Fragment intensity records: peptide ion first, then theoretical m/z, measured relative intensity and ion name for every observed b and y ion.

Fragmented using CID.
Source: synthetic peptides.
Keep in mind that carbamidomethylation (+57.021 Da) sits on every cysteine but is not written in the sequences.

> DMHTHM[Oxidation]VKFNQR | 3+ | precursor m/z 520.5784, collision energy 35
175.1190 6 y1
247.0747 4 b2
303.1775 4 y2
346.6956 7 y5²⁺
384.1336 15 b3
385.1414 7 b6²⁺
396.2298 6 y6²⁺
417.2205 24 y3
434.6757 9 b7²⁺
469.7475 13 y7²⁺
485.1813 17 b4
498.7231 100 b8²⁺
538.2769 22 y8²⁺
564.2889 30 y4
572.2573 2 b9²⁺
588.8008 74 y9²⁺
622.2402 7 b5
629.2788 9 b10²⁺
657.3302 39 y10²⁺
692.3839 13 y5
693.3081 11 b11²⁺
769.2756 4 b6
791.4523 4 y6
868.3440 6 b7

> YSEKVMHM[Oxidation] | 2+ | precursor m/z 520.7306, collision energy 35
166.0532 65 y1
251.1026 100 b2
254.6237 12 b4²⁺
267.1142 8 y4²⁺
303.1122 35 y2
304.1579 4 b5²⁺
369.6782 4 b6²⁺
380.1452 31 b3
395.6830 12 y6²⁺
434.1526 38 y3
438.2076 62 b7²⁺
439.1989 58 y7²⁺
508.2402 15 b4
533.2211 31 y4
607.3086 23 b5
661.3160 50 y5
738.3491 31 b6
790.3586 88 y6
875.4080 96 b7
877.3906 19 y7

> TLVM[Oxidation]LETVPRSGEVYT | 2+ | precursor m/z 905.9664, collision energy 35
283.1288 2 y2
382.1973 1 y3
454.7273 1 y8²⁺
461.2428 3 b4
511.2399 1 y4
568.2613 3 y5
574.3269 5 b5
619.3066 2 y11²⁺
655.2933 4 y6
675.8486 3 y12²⁺
703.3695 11 b6
715.3714 17 b13²⁺
749.3663 6 y13²⁺
764.9056 31 b14²⁺
798.9005 13 y14²⁺
804.4172 15 b7
811.3945 6 y7
846.4373 100 b15²⁺
855.4426 6 y15²⁺
908.4472 2 y8
1000.5383 2 b9
1007.5156 18 y9
1108.5634 19 y10
1156.6394 5 b10
1237.6060 12 y11
1243.6715 4 b11
1300.6930 1 b12
1350.6899 6 y12
1429.7356 6 b13
1497.7253 3 y13
1528.8040 10 b14

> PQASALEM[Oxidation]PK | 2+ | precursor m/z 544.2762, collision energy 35
226.1186 40 b2
244.1656 8 y2
297.1557 19 b3
384.1878 4 b4
391.2010 10 y3
455.2249 6 b5
495.7499 4 y9²⁺
520.2436 13 y4
568.3090 4 b6
633.3276 18 y5
697.3515 5 b7
704.3647 15 y6
791.3968 39 y7
844.3869 9 b8
862.4339 100 y8
990.4924 7 y9

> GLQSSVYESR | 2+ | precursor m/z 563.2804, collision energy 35
171.1128 2 b2
262.1510 9 y2
299.1714 8 b3
386.2034 7 b4
391.1936 12 y3
473.2354 7 b5
478.2276 44 y8²⁺
554.2569 100 y4
572.3038 8 b6
653.3253 24 y5
735.3672 6 b7
740.3574 15 y6
827.3893 36 y7
864.4098 6 b8
951.4418 2 b9
955.4479 6 y8

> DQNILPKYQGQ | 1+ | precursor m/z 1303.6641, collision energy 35
471.2198 6 b4
495.2198 3 y4
584.3038 6 b5
623.3148 4 y5
720.3675 100 y6
833.4516 16 y7
946.5356 3 y8
972.5149 9 b8
1060.5786 3 y9
1100.5735 4 b9
1157.5950 1 b10
1188.6372 4 y10